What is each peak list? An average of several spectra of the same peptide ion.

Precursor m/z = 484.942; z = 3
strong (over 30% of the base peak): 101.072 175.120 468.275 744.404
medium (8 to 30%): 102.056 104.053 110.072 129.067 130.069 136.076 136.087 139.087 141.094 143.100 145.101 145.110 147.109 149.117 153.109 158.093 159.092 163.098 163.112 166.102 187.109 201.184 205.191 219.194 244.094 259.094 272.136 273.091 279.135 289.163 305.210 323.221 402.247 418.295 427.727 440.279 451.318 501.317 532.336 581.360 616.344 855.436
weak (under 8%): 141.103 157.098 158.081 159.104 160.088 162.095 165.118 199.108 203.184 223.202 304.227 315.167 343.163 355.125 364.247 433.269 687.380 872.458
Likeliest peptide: (+304.21)-YIQGADVINR, near certain, 99%
PTMs: an iTRAQ 8-plex tag on the N-terminus; Chemical formula: C57[13C]7H105N18[15N]O19; Theoretical neutral mass: 1451.8039 Da; From protein: Glycerol dehydrogenase (gldA, P0A9S5); Residues: 11-20; Species: Escherichia coli
Fragment matches:
- imm(Q), 101.072
- imm(Y), 136.076
- y1-NH3, 158.093
- y1, 175.120
- int. GAD, 244.094
- y2-NH3, 272.136
- y2, 289.163
- cleaved tag, 305.210
- int. GADV, 343.163
- y3, 402.247
- y8-H2O²⁺, 427.727
- a1, 440.279
- b1, 468.275
- y4, 501.317
- b2, 581.360
- y5, 616.344
- y6, 687.380
- y7, 744.404
- y8-NH3, 855.436
- y8, 872.458

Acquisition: Origin (species): Escherichia coli. The peptide ions were fragmented by HCD.